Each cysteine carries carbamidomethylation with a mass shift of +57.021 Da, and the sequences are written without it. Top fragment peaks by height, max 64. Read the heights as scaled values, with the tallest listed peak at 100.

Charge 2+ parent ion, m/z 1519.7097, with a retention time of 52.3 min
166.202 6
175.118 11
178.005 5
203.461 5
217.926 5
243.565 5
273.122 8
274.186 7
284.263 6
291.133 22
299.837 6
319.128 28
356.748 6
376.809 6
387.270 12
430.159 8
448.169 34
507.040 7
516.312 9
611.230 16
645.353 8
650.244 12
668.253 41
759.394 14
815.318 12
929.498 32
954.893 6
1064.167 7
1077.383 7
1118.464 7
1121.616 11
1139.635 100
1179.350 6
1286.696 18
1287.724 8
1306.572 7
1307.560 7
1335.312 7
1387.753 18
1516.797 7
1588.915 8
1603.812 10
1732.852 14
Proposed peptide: (+26.02)-EYEYGFYTNIESETFPIGLNEEIVR [probable]
PTMs: an acetaldehyde adduct on the N-terminus
Calculated mass: 3037.4233 Da
Bond coverage: 18 of 24
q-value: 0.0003
Protein: FeS assembly protein SufB (Fjoh_1184, A5FKQ8)
Position in protein: 17-41
Precursor neutral mass: 3037.405 Da
Fragment annotation:
166.202 6 unknown
175.118 11 y1
178.005 5 unknown
203.461 5 unknown
217.926 5 unknown
243.565 5 unknown
273.122 8 unknown
274.186 7 y2
284.263 6 unknown
291.133 22 a2
299.837 6 unknown
319.128 28 b2
356.748 6 unknown
376.809 6 unknown
387.270 12 y3
430.159 8 b3-18
448.169 34 b3
507.040 7 unknown
516.312 9 y4
611.230 16 b4
645.353 8 y5
650.244 12 b5-18
668.253 41 b5
759.394 14 y6
815.318 12 b6
929.498 32 y8
954.893 6 unknown
1064.167 7 unknown
1077.383 7 unknown
1118.464 7 unknown
1121.616 11 y10-18
1139.635 100 y10
1179.350 6 unknown
1286.696 18 y11
1287.724 8 unknown
1306.572 7 b10
1307.560 7 unknown
1335.312 7 unknown
1387.753 18 y12
1516.797 7 y13
1588.915 8 unknown
1603.812 10 y14
1732.852 14 y15

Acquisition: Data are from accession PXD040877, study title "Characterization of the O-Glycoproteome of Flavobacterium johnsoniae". The sample is from Flavobacterium johnsoniae UW101. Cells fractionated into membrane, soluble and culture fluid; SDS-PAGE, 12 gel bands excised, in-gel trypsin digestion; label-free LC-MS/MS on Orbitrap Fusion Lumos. Sample details: strain: UW101; material: soluble fraction; extract: SDS-PAGE gel bands, trypsin digest. enzyme=trypsin. Mass spectrometer: Orbitrap Fusion Lumos.